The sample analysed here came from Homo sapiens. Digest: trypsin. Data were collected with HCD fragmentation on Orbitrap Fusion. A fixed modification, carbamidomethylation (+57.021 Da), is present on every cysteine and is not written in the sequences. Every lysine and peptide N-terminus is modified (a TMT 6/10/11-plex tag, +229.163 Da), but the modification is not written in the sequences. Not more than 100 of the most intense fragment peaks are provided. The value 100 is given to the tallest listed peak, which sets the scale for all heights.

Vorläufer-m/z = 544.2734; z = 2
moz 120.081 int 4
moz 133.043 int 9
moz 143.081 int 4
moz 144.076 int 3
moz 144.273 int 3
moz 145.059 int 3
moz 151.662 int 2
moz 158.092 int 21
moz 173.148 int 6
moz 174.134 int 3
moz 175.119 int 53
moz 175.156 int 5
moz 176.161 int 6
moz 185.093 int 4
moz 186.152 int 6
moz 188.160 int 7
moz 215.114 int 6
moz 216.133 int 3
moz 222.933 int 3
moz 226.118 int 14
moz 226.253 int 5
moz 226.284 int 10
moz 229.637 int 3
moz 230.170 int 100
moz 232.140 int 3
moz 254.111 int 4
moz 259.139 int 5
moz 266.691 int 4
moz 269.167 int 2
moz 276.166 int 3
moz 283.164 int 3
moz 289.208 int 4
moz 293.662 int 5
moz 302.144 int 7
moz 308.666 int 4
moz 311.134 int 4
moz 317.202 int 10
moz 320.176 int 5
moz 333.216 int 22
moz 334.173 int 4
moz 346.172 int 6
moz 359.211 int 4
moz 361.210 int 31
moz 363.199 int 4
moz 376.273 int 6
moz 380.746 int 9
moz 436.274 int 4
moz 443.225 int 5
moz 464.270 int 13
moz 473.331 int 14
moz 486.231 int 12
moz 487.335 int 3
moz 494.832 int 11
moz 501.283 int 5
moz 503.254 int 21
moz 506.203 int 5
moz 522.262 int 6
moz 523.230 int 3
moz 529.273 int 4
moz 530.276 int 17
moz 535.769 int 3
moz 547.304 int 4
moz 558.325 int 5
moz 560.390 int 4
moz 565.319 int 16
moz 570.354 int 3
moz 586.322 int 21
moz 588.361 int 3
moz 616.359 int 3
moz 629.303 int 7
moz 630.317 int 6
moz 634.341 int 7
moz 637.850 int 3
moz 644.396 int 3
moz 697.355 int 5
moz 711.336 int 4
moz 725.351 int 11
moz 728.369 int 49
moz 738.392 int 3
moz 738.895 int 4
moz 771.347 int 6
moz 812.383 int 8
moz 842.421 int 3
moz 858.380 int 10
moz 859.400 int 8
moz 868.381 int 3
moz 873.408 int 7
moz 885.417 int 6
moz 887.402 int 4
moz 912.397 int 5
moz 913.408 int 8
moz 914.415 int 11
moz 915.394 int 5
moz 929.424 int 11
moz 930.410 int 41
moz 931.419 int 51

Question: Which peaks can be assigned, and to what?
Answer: 175.119 -> y1+; 276.166 -> y2+; 363.199 -> y3+; 523.230 -> y4+; 771.347 -> y6+; 317.202 -> b1+; 464.270 -> b2+; 565.319 -> b3+; 725.351 -> b4+; 812.383 -> b5+; 158.092 -> y1-NH3+; 259.139 -> y2-NH3+; 346.172 -> y3-NH3+; 506.203 -> y4-NH3+; 547.304 -> b3-H2O+; 289.208 -> a1+; 436.274 -> a2+; 697.355 -> a4+; 120.081 -> imm(F); 133.043 -> imm(C(cam)); 230.170 -> intact tag

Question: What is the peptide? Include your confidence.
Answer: SFTCSTR
Confidence: secure, 99%

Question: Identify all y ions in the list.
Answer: y1, y2, y3, y4 and y6.

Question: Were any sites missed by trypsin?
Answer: No.